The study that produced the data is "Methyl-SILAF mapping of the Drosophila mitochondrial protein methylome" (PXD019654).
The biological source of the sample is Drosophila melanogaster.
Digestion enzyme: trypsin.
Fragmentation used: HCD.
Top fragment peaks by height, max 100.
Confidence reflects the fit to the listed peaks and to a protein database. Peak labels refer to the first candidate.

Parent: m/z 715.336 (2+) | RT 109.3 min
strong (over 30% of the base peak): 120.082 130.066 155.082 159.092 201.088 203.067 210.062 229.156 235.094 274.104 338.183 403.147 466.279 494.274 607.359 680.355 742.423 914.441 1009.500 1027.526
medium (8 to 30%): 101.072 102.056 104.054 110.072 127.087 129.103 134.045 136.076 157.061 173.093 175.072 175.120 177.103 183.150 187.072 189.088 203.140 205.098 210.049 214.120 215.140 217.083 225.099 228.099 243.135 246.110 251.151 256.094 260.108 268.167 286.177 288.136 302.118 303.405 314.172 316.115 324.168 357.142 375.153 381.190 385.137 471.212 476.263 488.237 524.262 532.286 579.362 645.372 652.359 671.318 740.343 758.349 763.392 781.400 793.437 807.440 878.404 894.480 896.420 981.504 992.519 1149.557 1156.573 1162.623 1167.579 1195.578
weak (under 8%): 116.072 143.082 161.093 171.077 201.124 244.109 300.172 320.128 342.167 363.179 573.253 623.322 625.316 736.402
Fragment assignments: imm. E = 102.056, imm. H = 110.072, y1 = 134.045, imm. W = 159.092, a2 = 175.072, b2 = 203.067, y2-H2O = 217.083, y2 = 235.094, a3 = 246.110, b3-H2O = 256.094, b3 = 274.104, internal AEL = 314.172, internal DAE = 316.115, internal VSH = 324.168, internal SHL = 338.183, a4 = 375.153, internal GVSH = 381.190, b4-H2O = 385.137, b4 = 403.147, internal SHLW = 524.262, b6 = 573.253, y5 = 671.318, y6-H2O = 740.343, y6 = 758.349, b9-H2O = 878.404, b9 = 896.420, y8 = 914.441, a10 = 981.504, b10 = 1009.500, y9 = 1027.526, y10 = 1156.573, a11 = 1167.579, b11 = 1195.578
Shortlist:
- SDAELGVSHLWTD (99%)
Molecular formula: C62H92N16O23
Monoisotopic mass: 1428.6521 Da
Share of listed intensity explained: 44%
Backbone bonds with an ion: 11 of 12
Protein's organism: Drosophila melanogaster
Precursor neutral mass: 1428.657 Da
Order not fixed by the main ion series: S1-D2